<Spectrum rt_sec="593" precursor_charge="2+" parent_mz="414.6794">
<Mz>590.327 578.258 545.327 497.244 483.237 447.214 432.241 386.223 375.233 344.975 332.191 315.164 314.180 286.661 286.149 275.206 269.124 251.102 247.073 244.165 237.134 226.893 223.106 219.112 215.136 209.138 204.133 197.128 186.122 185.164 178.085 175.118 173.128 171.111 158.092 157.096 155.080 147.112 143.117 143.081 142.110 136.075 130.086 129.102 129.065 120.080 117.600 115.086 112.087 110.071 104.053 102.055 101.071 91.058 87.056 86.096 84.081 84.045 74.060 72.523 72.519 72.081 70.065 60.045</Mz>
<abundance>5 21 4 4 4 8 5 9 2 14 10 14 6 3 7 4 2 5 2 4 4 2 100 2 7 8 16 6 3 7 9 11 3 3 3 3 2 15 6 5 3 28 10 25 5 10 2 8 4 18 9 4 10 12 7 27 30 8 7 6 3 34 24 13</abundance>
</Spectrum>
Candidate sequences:
1. SYMDQGK, 99%
Mods: none | Elemental formula: C34H53N9O13S | Cleavages seen: 5 of 6 | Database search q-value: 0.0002 | From protein: Adenylate kinase (adk, A0A0K2G9N7) | Measured neutral mass: 827.344 Da | Order taken from the database: S1-Y2
Ions assigned: 60.045 = a1+; 84.045 = imm(Q-NH3); 84.081 = imm(K-NH3); 101.071 = imm(Q); 104.053 = imm(M); 129.102 = y1-H2O+; 130.086 = y1-NH3+; 136.075 = imm(Y); 147.112 = y1+; 186.122 = y2-H2O+; 204.133 = y2+; 223.106 = a2+; 251.102 = b2+; 314.180 = y3-H2O+; 315.164 = y3-NH3+; 332.191 = y3+; 447.214 = y4+; 578.258 = y5+

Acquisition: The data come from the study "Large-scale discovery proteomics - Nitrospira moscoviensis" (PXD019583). The material is from Nitrospira moscoviensis. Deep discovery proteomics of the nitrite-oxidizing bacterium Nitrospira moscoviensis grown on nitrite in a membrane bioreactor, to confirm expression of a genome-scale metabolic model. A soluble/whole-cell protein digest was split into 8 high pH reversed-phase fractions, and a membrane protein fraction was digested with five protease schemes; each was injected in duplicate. Conditions of this sample: run type: fraction series; strain: M-1; genome: NZ_CP011801.1; material: cells; medium: NOB mineral salts medium with nitrite; setting: membrane bioreactor, steady state; extract: soluble protein fraction, high pH reversed-phase fractionated; fraction: high pH fraction 2. Peptides were produced with trypsin as the protease. Instrument for these spectra: Q Exactive.